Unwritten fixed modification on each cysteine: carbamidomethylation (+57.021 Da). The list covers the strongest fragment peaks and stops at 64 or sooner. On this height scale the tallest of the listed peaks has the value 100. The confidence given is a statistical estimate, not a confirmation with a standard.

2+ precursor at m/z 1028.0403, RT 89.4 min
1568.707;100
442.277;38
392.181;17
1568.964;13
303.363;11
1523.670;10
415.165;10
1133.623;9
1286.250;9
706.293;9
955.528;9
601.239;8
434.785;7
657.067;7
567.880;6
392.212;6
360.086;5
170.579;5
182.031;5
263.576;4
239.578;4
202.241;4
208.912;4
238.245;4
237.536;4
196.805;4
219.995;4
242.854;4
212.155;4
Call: QVM(+15.99)GWIQQLTGQNIPLGR
Probability: 0.60
Peaks accounted for: 442.277: y4 | 955.528: y9 | 415.165: b4-NH3 | 601.239: b5-NH3

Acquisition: Species sampled: Schistosoma mansoni. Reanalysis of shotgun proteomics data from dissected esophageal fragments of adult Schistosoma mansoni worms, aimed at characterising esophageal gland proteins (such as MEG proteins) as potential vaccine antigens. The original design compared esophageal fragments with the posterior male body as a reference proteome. Sample conditions: material: esophageal fragment of adult worm; time: adult, 45 days after mouse infection. Proteins were subjected to digestion with trypsin. The mass spectrometer was Q Exactive HF.